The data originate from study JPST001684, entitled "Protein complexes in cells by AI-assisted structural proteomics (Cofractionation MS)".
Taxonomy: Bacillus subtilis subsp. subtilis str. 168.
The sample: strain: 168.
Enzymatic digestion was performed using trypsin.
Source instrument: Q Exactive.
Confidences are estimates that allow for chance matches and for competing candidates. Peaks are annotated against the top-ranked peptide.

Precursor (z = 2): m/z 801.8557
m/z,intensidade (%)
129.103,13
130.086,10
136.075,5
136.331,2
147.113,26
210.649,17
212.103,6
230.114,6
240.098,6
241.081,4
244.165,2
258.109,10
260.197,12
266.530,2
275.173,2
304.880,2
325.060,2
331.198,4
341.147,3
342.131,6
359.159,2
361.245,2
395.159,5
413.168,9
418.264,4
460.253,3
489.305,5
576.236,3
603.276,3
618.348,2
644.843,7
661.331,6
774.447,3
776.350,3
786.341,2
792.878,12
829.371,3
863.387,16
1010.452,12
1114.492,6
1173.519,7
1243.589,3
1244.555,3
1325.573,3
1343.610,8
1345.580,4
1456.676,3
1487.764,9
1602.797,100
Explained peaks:
| m/z | ion |
|---|---|
| 147.113 | y1 |
| 275.173 | y2 |
| 460.253 | y4 |
| 661.331 | y6 |
| 776.350 | y7 |
| 863.387 | y8 |
| 1010.452 | y9 |
| 1173.519 | y10 |
| 1244.555 | y11 |
| 258.109 | b2 |
| 359.159 | b3 |
| 129.103 | y1-H2O |
| 130.086 | y1-NH3 |
| 240.098 | b2-H2O |
| 241.081 | b2-NH3 |
| 341.147 | b3-H2O |
| 342.131 | b3-NH3 |
| 413.168 | b4-NH3 |
| 576.236 | b5-NH3 |
| 230.114 | a2 |
| 136.075 | Imm-Y |
Best candidate: QETAYFSDSNGQQK 99%
Formula: C67H99N19O27
Mass error: +0.7 ppm
Matched intensity: 40%
Cleavages seen: 10 of 13
Protein: Heme-based aerotactic transducer HemAT (hemAT, O07621)
Residues: 9-22
Measured neutral mass: 1601.697 Da